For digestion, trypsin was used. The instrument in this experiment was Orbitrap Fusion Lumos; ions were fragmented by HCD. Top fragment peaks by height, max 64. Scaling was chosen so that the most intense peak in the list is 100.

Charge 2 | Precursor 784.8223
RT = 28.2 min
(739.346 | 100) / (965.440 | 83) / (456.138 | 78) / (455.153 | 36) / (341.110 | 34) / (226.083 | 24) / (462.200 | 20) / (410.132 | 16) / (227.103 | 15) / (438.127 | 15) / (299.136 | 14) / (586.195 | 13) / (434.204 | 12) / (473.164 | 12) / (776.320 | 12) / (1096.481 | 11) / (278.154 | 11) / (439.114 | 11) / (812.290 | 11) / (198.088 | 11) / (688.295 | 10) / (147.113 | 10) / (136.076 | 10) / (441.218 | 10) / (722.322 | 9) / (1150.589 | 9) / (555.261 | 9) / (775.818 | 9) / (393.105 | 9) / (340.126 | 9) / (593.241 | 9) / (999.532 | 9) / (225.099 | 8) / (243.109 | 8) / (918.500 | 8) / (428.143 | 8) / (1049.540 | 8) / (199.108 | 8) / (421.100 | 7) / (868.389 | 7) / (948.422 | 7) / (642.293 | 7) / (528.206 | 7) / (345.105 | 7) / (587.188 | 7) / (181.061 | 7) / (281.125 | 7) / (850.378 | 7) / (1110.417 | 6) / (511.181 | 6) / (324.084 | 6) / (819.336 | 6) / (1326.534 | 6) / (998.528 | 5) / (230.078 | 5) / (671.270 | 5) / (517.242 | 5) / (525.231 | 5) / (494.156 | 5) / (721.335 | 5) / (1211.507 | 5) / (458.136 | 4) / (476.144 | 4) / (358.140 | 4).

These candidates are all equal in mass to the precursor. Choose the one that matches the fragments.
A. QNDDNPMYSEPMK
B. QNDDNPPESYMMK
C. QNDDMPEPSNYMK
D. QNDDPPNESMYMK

(C)

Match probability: 0.99
Fragment assignments:
136.08,imm(Y)
147.11,y1
199.11,PE-CO internal
225.10,b2-H2O
226.08,b2-NH3
227.10,PE internal
230.08,ND internal
243.11,b2
278.15,y2
281.13,PSN-H2O internal
299.14,PSN internal
340.13,b3-H2O
341.11,b3-NH3
345.11,NDD internal
358.14,b3
441.22,y3
455.15,b4-H2O
456.14,b4-NH3
462.20,PSNY internal
473.16,b4
476.14,NDDM internal
525.23,PEPSN internal
555.26,y4
586.20,b5-H2O
593.24,PSNYM internal
642.29,y5
688.30,PEPSNY internal
721.34,y6-H2O
722.32,y6-NH3
739.35,y6
775.82,parent-H2O++
776.32,parent-H2O++ iso1
812.29,b7-H2O
850.38,y7-H2O
868.39,y7
948.42,y8-NH3
965.44,y8
1096.48,y9
1110.42,b10-H2O
1211.51,y10
1326.53,y11